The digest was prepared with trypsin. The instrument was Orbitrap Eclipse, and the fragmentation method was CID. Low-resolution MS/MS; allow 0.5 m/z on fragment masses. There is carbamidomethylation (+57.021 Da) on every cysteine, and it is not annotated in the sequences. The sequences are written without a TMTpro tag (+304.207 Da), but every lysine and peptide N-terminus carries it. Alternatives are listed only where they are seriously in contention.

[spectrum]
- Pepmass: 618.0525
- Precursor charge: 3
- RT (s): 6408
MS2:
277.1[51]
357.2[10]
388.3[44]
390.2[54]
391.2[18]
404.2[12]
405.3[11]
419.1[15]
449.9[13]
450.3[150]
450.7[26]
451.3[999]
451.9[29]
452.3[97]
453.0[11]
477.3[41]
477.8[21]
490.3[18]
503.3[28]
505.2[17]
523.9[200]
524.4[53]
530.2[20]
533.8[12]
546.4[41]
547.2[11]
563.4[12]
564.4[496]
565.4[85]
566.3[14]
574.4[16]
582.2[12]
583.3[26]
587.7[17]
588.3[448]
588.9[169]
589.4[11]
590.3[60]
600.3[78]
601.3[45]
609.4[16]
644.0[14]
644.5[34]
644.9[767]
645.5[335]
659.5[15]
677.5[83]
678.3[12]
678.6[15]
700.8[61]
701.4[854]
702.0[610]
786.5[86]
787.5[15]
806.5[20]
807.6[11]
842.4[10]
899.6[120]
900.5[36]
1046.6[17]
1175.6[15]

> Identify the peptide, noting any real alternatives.
#1 GLDPVIFELIK [near certain]

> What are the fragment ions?
b6(2+) 450.3
y1 451.3
y5(2+) 477.3
b7(2+) 523.9
y2-H2O 546.4
y2 564.4
y2+i 565.4
y7(2+) 583.3
b8(2+) 588.3
b3 590.3
b9(2+) 644.9
y3 677.5
b10(2+) 701.4
b5 786.5
b5+i 787.5
y4 806.5
y4+i 807.6
b6 899.6
b6+i 900.5
b7 1046.6
b8 1175.6

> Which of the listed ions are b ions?
b3, b5, b6, b7, b8, b9 and b10.